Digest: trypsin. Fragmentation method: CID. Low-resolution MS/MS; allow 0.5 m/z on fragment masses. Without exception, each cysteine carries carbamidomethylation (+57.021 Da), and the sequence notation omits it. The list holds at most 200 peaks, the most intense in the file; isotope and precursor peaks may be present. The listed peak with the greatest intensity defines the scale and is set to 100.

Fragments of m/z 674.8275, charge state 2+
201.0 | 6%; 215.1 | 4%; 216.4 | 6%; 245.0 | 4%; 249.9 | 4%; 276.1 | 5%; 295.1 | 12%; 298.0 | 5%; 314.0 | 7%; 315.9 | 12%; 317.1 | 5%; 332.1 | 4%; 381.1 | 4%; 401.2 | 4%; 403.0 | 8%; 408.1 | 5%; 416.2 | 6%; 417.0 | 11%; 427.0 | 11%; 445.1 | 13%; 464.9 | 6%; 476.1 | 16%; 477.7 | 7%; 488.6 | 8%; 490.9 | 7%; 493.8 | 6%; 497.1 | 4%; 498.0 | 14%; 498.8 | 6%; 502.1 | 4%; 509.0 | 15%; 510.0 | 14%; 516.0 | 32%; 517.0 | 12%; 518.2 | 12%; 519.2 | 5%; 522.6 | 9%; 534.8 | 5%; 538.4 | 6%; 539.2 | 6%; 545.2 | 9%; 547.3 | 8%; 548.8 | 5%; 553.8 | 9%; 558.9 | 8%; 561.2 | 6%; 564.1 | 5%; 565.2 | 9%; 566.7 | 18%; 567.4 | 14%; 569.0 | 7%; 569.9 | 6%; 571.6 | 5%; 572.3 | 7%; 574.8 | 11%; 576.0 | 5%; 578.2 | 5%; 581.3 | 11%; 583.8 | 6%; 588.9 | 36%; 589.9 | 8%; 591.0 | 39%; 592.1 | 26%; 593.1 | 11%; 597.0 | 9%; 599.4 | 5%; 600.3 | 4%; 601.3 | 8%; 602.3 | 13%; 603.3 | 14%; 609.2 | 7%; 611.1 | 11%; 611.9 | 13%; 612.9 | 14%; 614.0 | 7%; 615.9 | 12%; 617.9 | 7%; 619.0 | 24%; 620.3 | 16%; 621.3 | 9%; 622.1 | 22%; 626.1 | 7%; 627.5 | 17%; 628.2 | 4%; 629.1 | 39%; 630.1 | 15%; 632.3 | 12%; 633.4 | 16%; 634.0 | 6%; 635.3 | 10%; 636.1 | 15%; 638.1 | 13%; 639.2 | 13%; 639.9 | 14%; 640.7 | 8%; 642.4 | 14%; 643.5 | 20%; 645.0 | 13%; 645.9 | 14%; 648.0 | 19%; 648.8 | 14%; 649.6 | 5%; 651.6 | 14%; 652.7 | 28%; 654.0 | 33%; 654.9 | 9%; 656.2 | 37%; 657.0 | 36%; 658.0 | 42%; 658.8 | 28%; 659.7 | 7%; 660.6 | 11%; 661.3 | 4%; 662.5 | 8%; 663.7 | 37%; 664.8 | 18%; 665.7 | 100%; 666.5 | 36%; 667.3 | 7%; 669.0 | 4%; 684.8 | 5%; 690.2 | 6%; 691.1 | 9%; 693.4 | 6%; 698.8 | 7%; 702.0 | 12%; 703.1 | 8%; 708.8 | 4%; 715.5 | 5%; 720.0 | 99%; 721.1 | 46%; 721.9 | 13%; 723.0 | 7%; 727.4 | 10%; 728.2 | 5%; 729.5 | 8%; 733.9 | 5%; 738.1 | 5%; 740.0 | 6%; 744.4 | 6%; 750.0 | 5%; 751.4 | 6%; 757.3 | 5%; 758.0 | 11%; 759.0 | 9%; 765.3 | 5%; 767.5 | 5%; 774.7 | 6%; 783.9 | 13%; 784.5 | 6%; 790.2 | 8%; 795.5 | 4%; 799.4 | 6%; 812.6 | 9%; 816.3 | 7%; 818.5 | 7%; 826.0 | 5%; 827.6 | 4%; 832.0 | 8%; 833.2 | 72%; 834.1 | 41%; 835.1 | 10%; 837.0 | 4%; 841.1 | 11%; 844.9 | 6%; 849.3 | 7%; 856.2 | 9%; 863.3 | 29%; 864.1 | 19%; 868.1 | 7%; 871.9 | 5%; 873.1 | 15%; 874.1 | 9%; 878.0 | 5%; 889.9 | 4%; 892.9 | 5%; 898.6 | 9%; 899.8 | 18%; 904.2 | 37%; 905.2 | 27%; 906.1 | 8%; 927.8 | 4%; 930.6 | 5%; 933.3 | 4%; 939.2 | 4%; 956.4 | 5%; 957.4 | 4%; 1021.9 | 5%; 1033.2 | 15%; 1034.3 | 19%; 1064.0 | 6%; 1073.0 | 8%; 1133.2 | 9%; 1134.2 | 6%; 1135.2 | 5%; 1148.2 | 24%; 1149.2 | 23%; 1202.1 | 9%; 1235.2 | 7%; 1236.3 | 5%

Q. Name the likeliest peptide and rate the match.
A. LSDEAIEDSLEK
Confidence: 99%
Other possibilities: none close

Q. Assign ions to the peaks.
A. b2 = 201.0; b3 = 315.9; a4 or y7²⁺ = 417.0; b4-H2O = 427.0; b4 = 445.1; y4 = 476.1; b5-H2O = 498.0; b5-H2O isotope = 498.8; b5 = 516.0; b5 isotope = 517.0; y5 = 591.0; b6-H2O = 611.1; b6 = 629.1; b6 isotope = 630.1; parent-H2O²⁺ = 665.7; y6 = 720.0; y6 isotope = 721.1; b7 = 758.0; y7 = 833.2; y7 isotope = 834.1; b8 = 873.1; b8 isotope = 874.1; y8 = 904.2; y8 isotope = 905.2; y9 = 1033.2; y10 = 1148.2

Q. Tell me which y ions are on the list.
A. y4, y5, y6, y7, y8, y9 and y10.

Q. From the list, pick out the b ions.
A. b2, b3, b4, b5, b6, b7 and b8.

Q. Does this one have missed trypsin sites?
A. No missed cleavages.